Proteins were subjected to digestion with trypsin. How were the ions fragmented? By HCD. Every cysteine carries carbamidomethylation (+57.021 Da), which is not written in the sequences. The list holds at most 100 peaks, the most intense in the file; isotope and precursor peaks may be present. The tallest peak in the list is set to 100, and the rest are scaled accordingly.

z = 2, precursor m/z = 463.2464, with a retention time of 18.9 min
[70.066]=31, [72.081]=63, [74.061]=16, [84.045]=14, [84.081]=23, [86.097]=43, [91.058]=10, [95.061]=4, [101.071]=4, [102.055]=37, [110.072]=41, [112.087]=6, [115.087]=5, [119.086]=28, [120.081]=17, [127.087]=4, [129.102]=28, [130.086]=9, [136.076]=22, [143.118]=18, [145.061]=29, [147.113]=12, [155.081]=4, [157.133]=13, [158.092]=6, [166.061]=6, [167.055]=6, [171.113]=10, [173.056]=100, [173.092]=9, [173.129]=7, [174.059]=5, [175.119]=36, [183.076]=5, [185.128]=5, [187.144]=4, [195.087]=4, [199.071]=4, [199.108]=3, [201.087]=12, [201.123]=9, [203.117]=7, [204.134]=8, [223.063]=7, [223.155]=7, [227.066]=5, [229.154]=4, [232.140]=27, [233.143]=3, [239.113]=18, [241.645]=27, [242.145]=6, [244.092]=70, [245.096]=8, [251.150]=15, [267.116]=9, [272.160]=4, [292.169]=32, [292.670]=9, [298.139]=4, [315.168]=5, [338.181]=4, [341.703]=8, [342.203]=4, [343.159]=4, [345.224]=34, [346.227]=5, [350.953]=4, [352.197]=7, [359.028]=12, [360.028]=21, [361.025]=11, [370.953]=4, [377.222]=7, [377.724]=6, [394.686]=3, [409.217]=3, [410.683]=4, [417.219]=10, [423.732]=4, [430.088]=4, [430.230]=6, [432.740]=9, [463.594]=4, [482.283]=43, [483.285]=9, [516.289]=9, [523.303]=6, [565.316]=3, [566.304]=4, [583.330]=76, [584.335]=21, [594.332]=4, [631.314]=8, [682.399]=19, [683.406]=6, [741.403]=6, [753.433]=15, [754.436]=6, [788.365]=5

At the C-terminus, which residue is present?
Arginine, i.e. R.

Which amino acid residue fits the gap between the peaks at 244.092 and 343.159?
The gap amounts to 99.067; the matching residue is valine (V) at residue mass 99.068.

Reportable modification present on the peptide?
Yes. Modification list: carbamylation on the N-terminus.

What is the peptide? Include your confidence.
{"[+43.0058]-EAVTHIGR": "99%"}

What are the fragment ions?
173.06 [b1]; 583.33 [y5]; 244.09 [b2]; 72.08 [imm(V)]; 482.28 [y4]; 86.10 [imm(L/I)]; 110.07 [imm(H)]; 102.06 [imm(E)]; 175.12 [y1]; 345.22 [y3]; 292.17 [y5 2+]; 145.06 [a1]; 241.65 [y4 2+]; 232.14 [y2]; 584.34 [y5 13C]; 682.40 [y6]; 143.12 [internal AV-CO]; 239.11 [internal TH]; 74.06 [imm(T)]; 753.43 [y7]; 251.15 [internal HI]; 84.05 [imm(E-H2O)]; 171.11 [internal AV]; 292.67 [y5 2+ 13C]; 201.12 [internal VT]; 483.29 [y4 13C]; 341.70 [y6 2+]; 245.10 [b2 13C]; 352.20 [internal THI]; 377.22 [y7 2+]; 173.13 [internal VT-CO]; 223.16 [internal HI-CO]; 242.15 [y4 2+ 13C]; 112.09 [imm(R-NH3)]; 754.44 [y7 13C]; 683.41 [y6 13C]; 158.09 [y1-NH3]; 377.72 [y7 2+ 13C]; 315.17 [a3]; 174.06 [b1 13C]; 346.23 [y3 13C]; 338.18 [internal VTH]; 566.30 [y5-NH3]; 343.16 [b3]; 272.16 [internal AVT]; 342.20 [y6 2+ 13C]; 409.22 [internal AVTH]; 565.32 [y5-H2O]; 233.14 [y2 13C]

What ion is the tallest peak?
The signal at m/z 173.056 corresponds to b1, namely the first residue (E), charge 1+.

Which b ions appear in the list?
b1, b2 and b3.

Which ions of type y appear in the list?
y1, y2, y3, y4, y5, y6 and y7.

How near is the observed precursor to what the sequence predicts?
The calculated m/z is 463.2461, so the error is +0.6 ppm.